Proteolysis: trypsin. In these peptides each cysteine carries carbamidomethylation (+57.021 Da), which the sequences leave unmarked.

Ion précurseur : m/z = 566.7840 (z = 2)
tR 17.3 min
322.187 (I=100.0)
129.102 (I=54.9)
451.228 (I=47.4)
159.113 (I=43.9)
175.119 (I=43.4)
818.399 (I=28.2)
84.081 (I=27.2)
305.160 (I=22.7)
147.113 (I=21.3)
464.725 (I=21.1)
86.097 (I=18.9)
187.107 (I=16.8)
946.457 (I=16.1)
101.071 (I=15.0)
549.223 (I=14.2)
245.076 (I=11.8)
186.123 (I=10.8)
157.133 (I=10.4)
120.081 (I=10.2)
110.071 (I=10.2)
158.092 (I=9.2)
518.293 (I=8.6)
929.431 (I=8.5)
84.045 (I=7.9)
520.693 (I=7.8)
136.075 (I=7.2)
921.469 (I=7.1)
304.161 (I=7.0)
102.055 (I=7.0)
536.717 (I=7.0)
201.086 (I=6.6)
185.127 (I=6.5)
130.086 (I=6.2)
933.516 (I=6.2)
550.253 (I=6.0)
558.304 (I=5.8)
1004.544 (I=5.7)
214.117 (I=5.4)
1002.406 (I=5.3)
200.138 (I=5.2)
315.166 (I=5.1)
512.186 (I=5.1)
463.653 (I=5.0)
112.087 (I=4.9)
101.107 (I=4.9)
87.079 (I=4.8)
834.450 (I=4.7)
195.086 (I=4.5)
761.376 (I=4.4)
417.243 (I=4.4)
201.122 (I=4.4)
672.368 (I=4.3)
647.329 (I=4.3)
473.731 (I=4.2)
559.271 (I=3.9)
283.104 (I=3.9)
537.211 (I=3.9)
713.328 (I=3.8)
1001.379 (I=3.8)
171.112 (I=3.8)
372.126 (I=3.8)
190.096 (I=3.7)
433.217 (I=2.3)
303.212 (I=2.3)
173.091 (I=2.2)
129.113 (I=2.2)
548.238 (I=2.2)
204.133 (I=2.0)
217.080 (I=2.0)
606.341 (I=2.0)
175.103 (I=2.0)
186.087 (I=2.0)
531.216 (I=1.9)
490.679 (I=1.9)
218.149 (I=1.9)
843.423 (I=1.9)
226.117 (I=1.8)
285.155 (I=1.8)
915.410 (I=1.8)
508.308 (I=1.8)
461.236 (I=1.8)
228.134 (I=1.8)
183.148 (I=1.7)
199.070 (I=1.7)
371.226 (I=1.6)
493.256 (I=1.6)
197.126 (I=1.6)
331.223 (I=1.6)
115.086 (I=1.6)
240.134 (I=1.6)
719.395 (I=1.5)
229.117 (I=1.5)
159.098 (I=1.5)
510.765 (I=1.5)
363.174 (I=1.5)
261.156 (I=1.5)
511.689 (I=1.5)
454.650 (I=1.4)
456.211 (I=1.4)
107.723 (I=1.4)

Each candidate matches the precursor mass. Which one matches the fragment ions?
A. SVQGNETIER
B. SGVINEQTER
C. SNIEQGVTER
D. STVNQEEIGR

Answer: A
A count of matched b and y ions gives 11 for A, 2 for B, 4 for C and 1 for D.

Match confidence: secure, 99%
Identified fragments: 84.045: imm(E-18), 86.097: imm(L/I), 101.071: imm(Q), 102.055: imm(E), 112.087: imm(R-17), 129.113: imm(R), 158.092: y1-17, 159.098: y1-17 isotope, 159.113: a2, 175.119: y1, 187.107: b2, 285.155: internal VQG, 304.161: y2, 315.166: b3, 417.243: y3, 464.725: y8-18^2, 473.731: y8^2, 518.293: y4, 647.329: y5, 761.376: y6, 818.399: y7, 929.431: y8-17, 946.457: y8